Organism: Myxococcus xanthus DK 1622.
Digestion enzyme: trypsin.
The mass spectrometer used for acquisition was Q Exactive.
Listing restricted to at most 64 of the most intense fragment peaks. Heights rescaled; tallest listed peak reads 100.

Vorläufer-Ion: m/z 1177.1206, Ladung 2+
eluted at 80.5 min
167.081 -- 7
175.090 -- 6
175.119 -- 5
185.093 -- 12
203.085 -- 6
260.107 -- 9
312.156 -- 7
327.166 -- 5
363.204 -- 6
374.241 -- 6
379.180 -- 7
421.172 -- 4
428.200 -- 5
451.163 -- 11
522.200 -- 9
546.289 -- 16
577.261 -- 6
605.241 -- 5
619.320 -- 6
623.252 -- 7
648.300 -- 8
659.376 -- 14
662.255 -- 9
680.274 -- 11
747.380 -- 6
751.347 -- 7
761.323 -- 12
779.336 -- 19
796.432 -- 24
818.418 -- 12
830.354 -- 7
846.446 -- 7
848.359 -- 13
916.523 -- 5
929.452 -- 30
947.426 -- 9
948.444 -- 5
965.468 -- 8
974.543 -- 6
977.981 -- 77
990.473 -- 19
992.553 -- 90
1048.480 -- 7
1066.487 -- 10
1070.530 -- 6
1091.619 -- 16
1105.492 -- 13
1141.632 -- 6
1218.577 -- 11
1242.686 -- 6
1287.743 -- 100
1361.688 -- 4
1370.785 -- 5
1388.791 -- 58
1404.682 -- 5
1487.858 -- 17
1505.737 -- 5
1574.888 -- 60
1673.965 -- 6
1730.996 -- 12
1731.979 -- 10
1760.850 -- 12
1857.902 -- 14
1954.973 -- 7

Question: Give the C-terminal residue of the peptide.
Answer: Lysine (K).

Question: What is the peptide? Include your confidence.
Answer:
#1 AMGFDTGVSVTPVVPVHIGDQVK (prob. 99%)

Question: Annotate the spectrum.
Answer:
374.241 y3
546.289 y5
659.376 y6
796.432 y7
992.553 y9
1091.619 y10
1287.743 y12
1388.791 y13
1487.858 y14
1574.888 y15
1673.965 y16
1730.996 y17
916.523 y18(2+)
203.085 b2
260.107 b3
522.200 b5
623.252 b6
680.274 b7
779.336 b8
1066.487 b11
1361.688 b14
974.543 y9-18
1370.785 y13-18
605.241 b6-18
662.255 b7-18
761.323 b8-18
848.359 b9-18
947.426 b10-18
1048.480 b11-18
175.090 a2
751.347 a8
421.172 int(GFDT)
451.163 int(MGFD)
619.320 int(PVHIGD)